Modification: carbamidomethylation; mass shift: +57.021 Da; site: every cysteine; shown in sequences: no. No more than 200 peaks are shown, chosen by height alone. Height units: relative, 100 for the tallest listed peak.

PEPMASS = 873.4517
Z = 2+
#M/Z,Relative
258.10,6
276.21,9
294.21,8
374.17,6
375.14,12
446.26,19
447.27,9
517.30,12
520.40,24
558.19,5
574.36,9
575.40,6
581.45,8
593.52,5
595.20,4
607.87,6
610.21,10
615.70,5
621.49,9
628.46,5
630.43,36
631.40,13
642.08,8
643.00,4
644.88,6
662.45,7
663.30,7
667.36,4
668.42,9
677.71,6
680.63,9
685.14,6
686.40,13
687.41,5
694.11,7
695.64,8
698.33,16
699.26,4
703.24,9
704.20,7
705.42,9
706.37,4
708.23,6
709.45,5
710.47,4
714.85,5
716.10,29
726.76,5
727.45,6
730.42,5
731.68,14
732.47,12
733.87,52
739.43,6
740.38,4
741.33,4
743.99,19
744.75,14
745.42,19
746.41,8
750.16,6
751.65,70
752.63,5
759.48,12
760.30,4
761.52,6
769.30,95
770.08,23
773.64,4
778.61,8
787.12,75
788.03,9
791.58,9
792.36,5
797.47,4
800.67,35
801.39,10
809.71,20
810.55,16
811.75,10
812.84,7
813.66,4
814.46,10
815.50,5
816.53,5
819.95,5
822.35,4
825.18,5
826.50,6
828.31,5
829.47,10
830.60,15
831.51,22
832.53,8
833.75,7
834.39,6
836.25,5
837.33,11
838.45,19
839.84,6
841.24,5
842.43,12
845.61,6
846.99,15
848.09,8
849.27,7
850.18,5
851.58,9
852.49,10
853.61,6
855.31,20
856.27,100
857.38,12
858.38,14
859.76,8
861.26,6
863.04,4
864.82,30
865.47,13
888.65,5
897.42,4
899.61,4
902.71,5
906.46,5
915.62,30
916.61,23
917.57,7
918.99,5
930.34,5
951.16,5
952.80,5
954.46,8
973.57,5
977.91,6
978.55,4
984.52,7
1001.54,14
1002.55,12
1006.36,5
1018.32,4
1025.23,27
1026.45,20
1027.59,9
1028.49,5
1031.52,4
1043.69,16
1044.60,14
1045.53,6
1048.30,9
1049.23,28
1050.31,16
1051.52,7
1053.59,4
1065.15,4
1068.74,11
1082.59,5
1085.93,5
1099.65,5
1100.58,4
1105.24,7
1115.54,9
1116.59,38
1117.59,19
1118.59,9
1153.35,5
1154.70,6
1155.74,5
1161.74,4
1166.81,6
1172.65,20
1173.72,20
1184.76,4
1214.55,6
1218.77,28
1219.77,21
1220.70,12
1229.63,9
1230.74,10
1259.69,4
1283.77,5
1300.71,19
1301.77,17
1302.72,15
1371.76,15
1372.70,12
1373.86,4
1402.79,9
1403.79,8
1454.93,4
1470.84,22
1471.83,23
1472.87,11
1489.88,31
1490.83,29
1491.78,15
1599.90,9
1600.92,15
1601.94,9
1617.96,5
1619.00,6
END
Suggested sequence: KQSTEEQGLDLAAVEK
Certainty: 0.99
Alternatives: none in contention
PTMs: none
Calculated monoisotopic mass: 1744.8843 Da
Cleavages seen: 14 of 15
From protein: Hyaluronan/mRNA-binding protein domain-containing protein (CHLRE_09g393358v5, A8J087)
Residues: 236-251
Protein's organism: Chlamydomonas reinhardtii
Cleavage: one end was not made by the enzyme
Residues whose order the peaks leave open: G8-L9
What each peak is:
ion	m/z
y2	276.21
y4	446.26
y5	517.30
b5	574.36
y6	630.43
y6 isotope	631.40
b6-NH3	686.40
b6-NH3 isotope	687.41
y7-H2O	727.45
y7 or y14^2	745.42
b15^2 or y15-H2O^2	800.67
y15^2	809.71
b7-NH3	814.46
b7-NH3 isotope	815.50
b7	831.51
b7 isotope	832.53
prec-H2O^2	864.82
y9	915.62
y9 isotope	916.61
b9-NH3	984.52
b9	1001.54
y10	1043.69
b10-NH3	1099.65
b10-NH3 isotope	1100.58
b10	1116.59
b10 isotope	1117.59
y11-H2O	1154.70
y11	1172.65
b11	1229.63
b12	1300.71
y12	1301.77
y12 isotope	1302.72
b13	1371.76
b13 isotope	1372.70
y13	1402.79
y13 isotope	1403.79
b14	1470.84
y14-H2O	1471.83
y14-H2O isotope	1472.87
y14	1489.88
y14 isotope	1490.83
b15	1599.90
y15	1617.96
y15 isotope	1619.00

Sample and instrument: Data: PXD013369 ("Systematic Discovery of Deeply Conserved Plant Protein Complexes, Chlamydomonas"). Origin (species): Chlamydomonas reinhardtii. Experimental condition: run type: fraction series; strain: UTEX 2337 (cell wall-less); material: whole cells; extract: nuclear extract (CelLytic PN kit); method: size exclusion fractionation (BioSep-SEC-s4000), Orbitrap Fusion; fraction: 27. Peptides were produced with trypsin as the protease. Fragment masses are of low resolution, good to about 0.5 m/z.